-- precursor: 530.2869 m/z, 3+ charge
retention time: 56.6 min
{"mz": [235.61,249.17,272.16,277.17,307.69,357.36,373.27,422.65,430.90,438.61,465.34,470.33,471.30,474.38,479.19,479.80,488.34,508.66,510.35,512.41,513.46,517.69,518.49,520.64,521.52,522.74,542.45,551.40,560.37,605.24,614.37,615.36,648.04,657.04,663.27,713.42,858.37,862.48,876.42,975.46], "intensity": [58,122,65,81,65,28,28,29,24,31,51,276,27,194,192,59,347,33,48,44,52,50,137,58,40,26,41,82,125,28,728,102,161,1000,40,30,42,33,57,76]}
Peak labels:
* 373.27 = y3 +VVR
* 470.33 = y4 +P
* 235.61 = y4++
* 614.37 = y6 +SG
* 307.69 = y6++
* 357.36 = y7++ +V
* 657.04 = y13++
* 277.17 = b2 +YL
* 876.42 = b8
* 975.46 = b9 +V
* 488.34 = b9++
* 560.37 = b11++ +SG
* 510.35 = y5-NH3
* 648.04 = y13-H2O++
* 858.37 = b8-H2O
* 479.19 = b9-H2O++
* 551.40 = b11-H2O++
* 249.17 = a2
* 471.30 = y4 isotope
* 615.36 = y6 isotope
Possible sequences:
  YLPRGDSSVSGPVVR: 0.90
Mods: none
Elemental formula: C69H113N21O22
Backbone bonds with an ion: 5 of 14
Neutral mass: 1587.839 Da

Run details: Material from Lathyrus oleraceus was analysed. Conditions of this sample: strain: k-3358 (low responsive); material: root; treatment: non-inoculated control; time: 4 weeks growth; medium: non-sterile soil. The proteins underwent trypsin digestion. Acquisition: CID on LTQ Orbitrap. Expect fragment mass errors of up to 0.5 m/z.